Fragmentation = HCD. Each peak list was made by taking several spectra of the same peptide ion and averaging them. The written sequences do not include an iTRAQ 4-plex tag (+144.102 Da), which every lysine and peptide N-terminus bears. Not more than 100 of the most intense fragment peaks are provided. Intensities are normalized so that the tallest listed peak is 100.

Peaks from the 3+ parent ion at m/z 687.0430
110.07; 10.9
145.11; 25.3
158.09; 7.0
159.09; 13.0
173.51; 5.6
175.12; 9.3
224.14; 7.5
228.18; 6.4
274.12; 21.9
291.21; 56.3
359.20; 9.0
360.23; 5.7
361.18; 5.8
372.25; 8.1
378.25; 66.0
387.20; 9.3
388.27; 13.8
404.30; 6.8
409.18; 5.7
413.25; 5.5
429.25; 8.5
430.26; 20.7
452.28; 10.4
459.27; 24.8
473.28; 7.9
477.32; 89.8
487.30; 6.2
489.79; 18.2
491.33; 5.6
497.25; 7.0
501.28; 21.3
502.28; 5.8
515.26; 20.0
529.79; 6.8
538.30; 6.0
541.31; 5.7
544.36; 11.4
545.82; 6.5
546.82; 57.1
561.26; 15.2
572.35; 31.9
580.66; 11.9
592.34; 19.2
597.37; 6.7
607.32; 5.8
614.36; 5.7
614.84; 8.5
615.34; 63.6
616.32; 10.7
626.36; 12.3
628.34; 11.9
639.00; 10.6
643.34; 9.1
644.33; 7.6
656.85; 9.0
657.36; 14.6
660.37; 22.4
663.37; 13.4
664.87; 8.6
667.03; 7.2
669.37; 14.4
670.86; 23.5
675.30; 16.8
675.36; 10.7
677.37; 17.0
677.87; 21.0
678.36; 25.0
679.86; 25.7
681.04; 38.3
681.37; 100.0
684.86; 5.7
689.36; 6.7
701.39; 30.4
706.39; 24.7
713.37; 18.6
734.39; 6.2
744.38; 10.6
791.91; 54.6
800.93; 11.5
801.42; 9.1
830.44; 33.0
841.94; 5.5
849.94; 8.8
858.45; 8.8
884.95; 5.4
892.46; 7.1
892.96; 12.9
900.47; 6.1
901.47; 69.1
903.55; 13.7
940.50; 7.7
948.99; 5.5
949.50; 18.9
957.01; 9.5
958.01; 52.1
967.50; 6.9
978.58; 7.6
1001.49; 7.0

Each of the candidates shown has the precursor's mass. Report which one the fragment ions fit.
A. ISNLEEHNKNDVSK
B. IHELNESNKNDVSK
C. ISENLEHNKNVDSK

A.

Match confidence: near certain
Peaks accounted for: parent-NH3³⁺ at 681.37, y3 at 477.32, y13²⁺ at 901.47, y2 at 378.25, y8²⁺ at 615.34, y7²⁺ at 546.82, y1 at 291.21, b11²⁺ at 791.91, parent-H2O³⁺ at 681.04, b6 at 830.44, b4 at 572.35, b5 at 701.39, y9²⁺ at 679.86, whole tag at 145.11, b9²⁺+2i at 678.36, b3 at 459.27, y5 at 706.39, y9-H2O²⁺ at 670.86, b9²⁺+i at 677.87, y4 at 592.34, y6²⁺ at 489.79, b9²⁺ at 677.37, y13-NH3²⁺ at 892.96, y11²⁺ at 800.93, a4 at 544.36, imm H at 110.07, int. NKND at 616.32, y10²⁺ at 744.38, y11²⁺+i at 801.42, y6 at 978.58, y13-H2O²⁺ at 892.46, b7 at 967.50, y5-NH3 at 689.36, b10²⁺ at 734.39, y7-NH3²⁺ at 538.30, int. KND at 502.28, y2-H2O at 360.23, b13²⁺ at 884.95